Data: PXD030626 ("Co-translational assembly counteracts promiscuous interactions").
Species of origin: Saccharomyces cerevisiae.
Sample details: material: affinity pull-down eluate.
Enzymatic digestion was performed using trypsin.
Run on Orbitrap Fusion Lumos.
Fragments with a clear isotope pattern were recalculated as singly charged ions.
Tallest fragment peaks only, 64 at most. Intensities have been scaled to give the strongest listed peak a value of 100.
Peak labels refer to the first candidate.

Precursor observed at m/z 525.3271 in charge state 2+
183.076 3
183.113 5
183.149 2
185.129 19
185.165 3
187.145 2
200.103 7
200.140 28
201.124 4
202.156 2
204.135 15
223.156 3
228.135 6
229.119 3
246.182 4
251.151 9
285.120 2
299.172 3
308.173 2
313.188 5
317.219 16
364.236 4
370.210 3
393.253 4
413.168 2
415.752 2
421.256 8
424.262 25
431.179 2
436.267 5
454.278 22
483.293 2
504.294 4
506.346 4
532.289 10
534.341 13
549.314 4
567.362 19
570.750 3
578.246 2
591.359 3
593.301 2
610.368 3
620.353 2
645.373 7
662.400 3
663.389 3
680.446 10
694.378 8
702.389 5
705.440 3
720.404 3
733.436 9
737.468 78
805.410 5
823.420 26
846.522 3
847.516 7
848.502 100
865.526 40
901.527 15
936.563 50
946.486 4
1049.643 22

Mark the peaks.
* 204.135 = y(2)
* 317.219 = y(3)
* 454.278 = y(4)
* 567.362 = y(5)
* 680.446 = y(6)
* 737.468 = y(7)
* 865.526 = y(8)
* 936.563 = y(9)
* 185.129 = b(2)
* 313.188 = b(3)
* 370.210 = b(4)
* 483.293 = b(5)
* 733.436 = b(7)
* 846.522 = b(8)
* 436.267 = y(4)-H2O
* 848.502 = y(8)-NH3
* 705.440 = a(7)
* 1049.643 = precursor
* 200.103 = int AQ
* 223.156 = int LH-CO
* 251.151 = int LH
* 299.172 = int QGL
* 308.173 = int HLG
* 364.236 = int LLH
* 421.256 = int GLLH

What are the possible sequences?
LAQGLLHLGK, 99%

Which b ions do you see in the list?
b2, b3, b4, b5, b7 and b8.